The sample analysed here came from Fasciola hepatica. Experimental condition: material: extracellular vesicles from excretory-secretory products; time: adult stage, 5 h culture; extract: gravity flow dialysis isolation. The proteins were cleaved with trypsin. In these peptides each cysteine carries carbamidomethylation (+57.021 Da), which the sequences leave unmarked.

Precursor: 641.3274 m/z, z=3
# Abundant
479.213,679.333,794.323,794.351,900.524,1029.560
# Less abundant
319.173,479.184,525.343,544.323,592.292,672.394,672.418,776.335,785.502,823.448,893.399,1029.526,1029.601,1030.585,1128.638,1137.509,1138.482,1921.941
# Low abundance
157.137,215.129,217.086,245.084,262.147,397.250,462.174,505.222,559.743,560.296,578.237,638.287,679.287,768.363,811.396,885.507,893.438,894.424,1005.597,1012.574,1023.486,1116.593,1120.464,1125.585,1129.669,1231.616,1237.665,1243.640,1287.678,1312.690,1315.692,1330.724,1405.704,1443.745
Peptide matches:
1. KPSIVFIDEVDSICGSR: very strong, 99%
Modifications: only the fixed ones
Intensity explained: 56%
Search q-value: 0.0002
Precursor neutral mass: 1920.960 Da
Annotation:
262.15 y(2)+
319.17 y(3)+
397.25 internal-PSIV
462.17 y(4)-NH3+
479.21 y(4)+
525.34 b(5)+
592.29 y(5)+
672.42 b(6)+
679.33 y(6)+
776.34 y(7)-H2O+
785.50 b(7)+
794.35 y(7)+
893.40 y(8)+
900.52 b(8)+
1029.56 b(9)+
1120.46 y(10)-NH3+
1128.64 b(10)+
1137.51 y(10)+
1243.64 b(11)+
1312.69 b(12)-H2O+
1443.75 b(13)+